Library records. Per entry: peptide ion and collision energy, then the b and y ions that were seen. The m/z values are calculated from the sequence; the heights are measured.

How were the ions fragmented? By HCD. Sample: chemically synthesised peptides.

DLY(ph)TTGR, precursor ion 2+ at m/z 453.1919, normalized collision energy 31
<peaks>
175.119 ... 15 = y1
229.118 ... 12 = b2
232.140 ... 15 = y2
333.188 ... 11 = y3
395.678 ... 7 = y6 2+
434.236 ... 44 = y4
472.148 ... 2 = b3
677.265 ... 100 = y5
</peaks>

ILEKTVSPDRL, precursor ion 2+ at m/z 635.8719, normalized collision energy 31
<peaks>
132.102 ... 2 = y1
227.175 ... 40 = b2
288.203 ... 17 = y2
356.218 ... 16 = b3
458.267 ... 37 = y8 2+
484.313 ... 9 = b4
500.283 ... 26 = y4
522.788 ... 41 = y9 2+
570.325 ... 10 = b10 2+
579.330 ... 62 = y10 2+
585.361 ... 16 = b5
587.315 ... 58 = y5
684.429 ... 7 = b6
686.383 ... 48 = y6
771.461 ... 6 = b7
787.431 ... 100 = y7
915.526 ... 30 = y8
983.541 ... 3 = b9
1044.568 ... 40 = y9
1157.652 ... 3 = y10
</peaks>

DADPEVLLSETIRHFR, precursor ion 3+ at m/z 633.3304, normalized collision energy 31
<peaks>
175.119 ... 4 = y1
187.071 ... 22 = b2
302.098 ... 11 = b3
415.243 ... 1 = y6 2+
459.246 ... 2 = y3
523.281 ... 9 = y8 2+
528.194 ... 1 = b5
579.823 ... 19 = y9 2+
627.262 ... 1 = b6
636.365 ... 38 = y10 2+
685.899 ... 41 = y11 2+
750.420 ... 25 = y12 2+
798.946 ... 100 = y13 2+
856.460 ... 20 = y14 2+
</peaks>

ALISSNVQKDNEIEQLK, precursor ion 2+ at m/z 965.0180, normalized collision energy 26
<peaks>
147.113 ... 10 = y1
185.128 ... 30 = b2
260.197 ... 30 = y2
298.213 ... 20 = b3
385.245 ... 10 = b4
388.255 ... 30 = y3
517.298 ... 30 = y4
630.382 ... 20 = y5
650.331 ... 20 = b12 2+
685.388 ... 30 = b7
729.383 ... 10 = y12 2+
771.394 ... 20 = b14 2+
772.899 ... 40 = y13 2+
816.415 ... 100 = y14 2+
835.423 ... 30 = b15 2+
872.957 ... 80 = y15 2+
873.468 ... 40 = y7
891.965 ... 30 = b16 2+
988.495 ... 50 = y8
1056.568 ... 20 = b10
1116.589 ... 40 = y9
1244.648 ... 50 = y10
1299.654 ... 20 = b12
1343.717 ... 20 = y11
1412.738 ... 20 = b13
1457.759 ... 20 = y12
1541.781 ... 30 = b14
1544.792 ... 20 = y13
1631.823 ... 30 = y14
1669.839 ... 10 = b15
</peaks>

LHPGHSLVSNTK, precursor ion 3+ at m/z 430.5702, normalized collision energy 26
<peaks>
147.113 ... 3 = y1
248.160 ... 3 = y2
251.150 ... 59 = b2
271.645 ... 3 = b5 2+
315.161 ... 5 = b6 2+
362.203 ... 1 = y3
371.703 ... 2 = b7 2+
443.243 ... 20 = y8 2+
449.235 ... 10 = y4
471.754 ... 7 = y9 2+
520.280 ... 100 = y10 2+
542.283 ... 2 = b5
548.304 ... 15 = y5
588.810 ... 2 = y11 2+
629.315 ... 1 = b6
661.388 ... 7 = y6
748.420 ... 11 = y7
885.479 ... 1 = y8
942.500 ... 2 = y9
</peaks>

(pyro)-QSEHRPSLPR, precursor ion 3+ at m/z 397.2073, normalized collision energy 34
<peaks>
136.589 ... 3 = y2 2+
175.119 ... 25 = y1
199.071 ... 12 = b2
272.172 ... 50 = y2
285.174 ... 21 = y5 2+
311.141 ... 21 = b5 2+
359.667 ... 3 = b6 2+
363.224 ... 88 = y6 2+
385.256 ... 12 = y3
403.183 ... 9 = b7 2+
431.754 ... 100 = y7 2+
459.725 ... 5 = b8 2+
465.173 ... 22 = b4
472.288 ... 36 = y4
496.275 ... 23 = y8 2+
539.791 ... 7 = y9 2+
569.341 ... 89 = y5
621.274 ... 10 = b5
805.359 ... 3 = b7
918.443 ... 1 = b8
</peaks>

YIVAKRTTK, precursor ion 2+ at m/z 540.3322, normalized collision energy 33
<peaks>
147.113 ... 10 = y1
277.155 ... 36 = b2
349.208 ... 2 = y3
352.724 ... 6 = y6 2+
376.223 ... 5 = b3
402.259 ... 37 = y7 2+
458.801 ... 16 = y8 2+
505.309 ... 9 = y4
633.404 ... 15 = y5
704.441 ... 48 = y6
803.510 ... 100 = y7
916.594 ... 6 = y8
933.552 ... 2 = b8
</peaks>

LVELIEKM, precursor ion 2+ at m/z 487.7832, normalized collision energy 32
<peaks>
150.058 ... 19 = y1
213.160 ... 83 = b2
278.153 ... 91 = y2
342.202 ... 37 = b3
407.196 ... 41 = y3
455.286 ... 10 = b4
520.280 ... 25 = y4
633.364 ... 24 = y5
762.407 ... 100 = y6
861.475 ... 16 = y7
</peaks>

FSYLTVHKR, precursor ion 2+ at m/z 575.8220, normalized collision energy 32
<peaks>
175.119 ... 25 = y1
235.108 ... 18 = b2
270.174 ... 2 = y4 2+
303.214 ... 12 = y2
320.698 ... 8 = y5 2+
377.240 ... 16 = y6 2+
398.171 ... 12 = b3
440.273 ... 29 = y3
458.772 ... 33 = y7 2+
502.288 ... 27 = y8 2+
511.255 ... 1 = b4
539.341 ... 34 = y4
612.303 ... 1 = b5
640.389 ... 100 = y5
753.473 ... 56 = y6
848.430 ... 2 = b7
916.536 ... 36 = y7
976.525 ... 1 = b8
1003.568 ... 20 = y8
</peaks>

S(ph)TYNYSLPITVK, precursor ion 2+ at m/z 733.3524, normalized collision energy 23
<peaks>
147.113 ... 15 = y1
246.181 ... 8 = y2
269.053 ... 6 = b2
347.229 ... 23 = y3
432.117 ... 16 = b3
460.313 ... 2 = y4
517.798 ... 3 = y9 2+
546.160 ... 15 = b4
557.366 ... 91 = y5
599.329 ... 20 = y10 2+
649.853 ... 2 = y11 2+
670.450 ... 29 = y6
709.223 ... 32 = b5
757.482 ... 100 = y7
796.255 ... 3 = b6
909.339 ... 4 = b7
920.545 ... 54 = y8
1034.588 ... 65 = y9
1119.476 ... 1 = b9
1197.651 ... 9 = y10
1319.592 ... 1 = b11
</peaks>

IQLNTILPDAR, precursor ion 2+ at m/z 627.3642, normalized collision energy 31
<peaks>
175.119 ... 22 = y1
242.150 ... 75 = b2
246.156 ... 64 = y2
355.234 ... 13 = b3
458.236 ... 63 = y4
469.277 ... 3 = b4
570.325 ... 6 = b5
571.320 ... 64 = y5
684.404 ... 60 = y6
785.452 ... 55 = y7
899.495 ... 100 = y8
1012.579 ... 31 = y9
</peaks>

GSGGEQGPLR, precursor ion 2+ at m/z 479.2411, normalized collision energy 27
<peaks>
145.061 ... 17 = b2
175.119 ... 19 = y1
202.082 ... 3 = b3
259.104 ... 8 = b4
285.672 ... 5 = y5 2+
288.203 ... 3 = y2
350.193 ... 3 = y6 2+
378.704 ... 3 = y7 2+
385.256 ... 22 = y3
388.146 ... 7 = b5
407.214 ... 15 = y8 2+
442.277 ... 100 = y4
450.730 ... 12 = y9 2+
516.205 ... 5 = b6
570.336 ... 65 = y5
573.226 ... 2 = b7
699.378 ... 19 = y6
756.400 ... 24 = y7
783.363 ... 1 = b9
813.421 ... 49 = y8
</peaks>

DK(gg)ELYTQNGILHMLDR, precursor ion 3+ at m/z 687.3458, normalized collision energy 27
<peaks>
175.119 ... 17 = y1
290.146 ... 6 = y2
336.168 ... 9 = y5 2+
358.172 ... 25 = b2
392.710 ... 9 = y6 2+
403.230 ... 10 = y3
449.252 ... 3 = y7 2+
477.763 ... 7 = y8 2+
487.215 ... 29 = b3
534.270 ... 21 = y4
534.785 ... 9 = y9 2+
582.270 ... 11 = b9 2+
598.814 ... 7 = y10 2+
600.299 ... 16 = b4
649.338 ... 100 = y11 2+
671.329 ... 33 = y5
730.869 ... 80 = y12 2+
763.362 ... 7 = b5
784.413 ... 38 = y6
787.411 ... 66 = y13 2+
829.404 ... 3 = b13 2+
851.933 ... 80 = y14 2+
897.497 ... 4 = y7
954.519 ... 12 = y8
1068.562 ... 14 = y9
1163.533 ... 7 = b9
1196.620 ... 5 = y10
1297.668 ... 4 = y11
</peaks>

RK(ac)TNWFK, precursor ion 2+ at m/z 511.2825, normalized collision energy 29
<peaks>
147.113 ... 52 = y1
294.181 ... 38 = y2
327.214 ... 3 = b2
364.696 ... 12 = b5 2+
428.262 ... 5 = b3
480.261 ... 6 = y3
542.305 ... 54 = b4
594.303 ... 1 = y4
728.384 ... 100 = b5
865.457 ... 1 = y6
875.452 ... 65 = b6
</peaks>